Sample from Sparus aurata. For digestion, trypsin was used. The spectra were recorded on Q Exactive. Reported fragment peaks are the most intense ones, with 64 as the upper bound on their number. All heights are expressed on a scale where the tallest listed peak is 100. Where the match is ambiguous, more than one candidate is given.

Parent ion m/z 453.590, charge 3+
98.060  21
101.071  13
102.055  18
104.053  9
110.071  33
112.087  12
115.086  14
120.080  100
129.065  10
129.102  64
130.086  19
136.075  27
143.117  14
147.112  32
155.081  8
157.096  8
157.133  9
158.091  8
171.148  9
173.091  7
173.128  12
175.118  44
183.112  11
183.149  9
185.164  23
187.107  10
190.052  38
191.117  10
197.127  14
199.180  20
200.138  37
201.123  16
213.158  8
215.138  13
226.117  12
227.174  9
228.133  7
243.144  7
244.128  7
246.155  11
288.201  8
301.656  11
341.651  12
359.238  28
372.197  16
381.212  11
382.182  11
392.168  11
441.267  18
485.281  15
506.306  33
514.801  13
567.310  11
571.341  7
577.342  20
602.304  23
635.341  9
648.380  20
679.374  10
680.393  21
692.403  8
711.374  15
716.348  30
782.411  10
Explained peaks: 120.08 [Imm-F], 175.12 [y1], 506.31 [y4], 359.24 [y3], 648.38 [y6], 577.34 [y5], 102.06 [Imm-E], 372.20 [b3], 485.28 [b4], 711.37 [b6], 112.09 [Imm-R-NH3], 246.16 [y2], 782.41 [b7], 158.09 [y1-NH3], 243.14 [b4²⁺]
Suggested sequence: TNRLPEAAFLAR (prob. 0.99)
Neutral mass: 1357.748 Da
Order not fixed by the main ion series: T1-R3, P5-E6